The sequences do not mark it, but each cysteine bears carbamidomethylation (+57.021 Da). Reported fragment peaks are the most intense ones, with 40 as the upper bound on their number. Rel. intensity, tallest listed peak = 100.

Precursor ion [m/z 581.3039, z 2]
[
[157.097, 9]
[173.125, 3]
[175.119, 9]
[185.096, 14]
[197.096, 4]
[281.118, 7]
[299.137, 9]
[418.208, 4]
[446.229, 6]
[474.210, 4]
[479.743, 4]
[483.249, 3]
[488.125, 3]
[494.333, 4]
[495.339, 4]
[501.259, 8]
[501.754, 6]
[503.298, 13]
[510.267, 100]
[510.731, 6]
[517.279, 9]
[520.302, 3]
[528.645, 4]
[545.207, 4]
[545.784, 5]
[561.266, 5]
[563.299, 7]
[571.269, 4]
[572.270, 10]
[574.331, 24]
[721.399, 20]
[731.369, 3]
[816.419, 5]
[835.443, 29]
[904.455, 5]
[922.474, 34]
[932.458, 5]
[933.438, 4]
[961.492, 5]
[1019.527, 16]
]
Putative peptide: AAPSNFASLQR [99%]
Modified residues: none | Error: -0.5 ppm | Intensity explained: 64% | Cleavages seen: 8 of 10 | Species: Toxoplasma gondii | Observed mass: 1160.593 Da
Assigned peaks: {"175.119": "y1", "299.137": "int. PSN", "501.259": "y9-H2O²⁺", "501.754": "y9-NH3²⁺", "503.298": "y4", "510.267": "y9²⁺", "545.784": "y10²⁺", "574.331": "y5", "721.399": "y6", "835.443": "y7", "922.474": "y8", "1019.527": "y9"}

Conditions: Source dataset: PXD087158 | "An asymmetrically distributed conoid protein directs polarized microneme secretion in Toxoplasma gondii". organism=Toxoplasma gondii ME49. Recorded for this sample: extract: streptavidin enrichment of biotinylated proteins, in-gel tryptic digest. Cleavage enzyme: trypsin.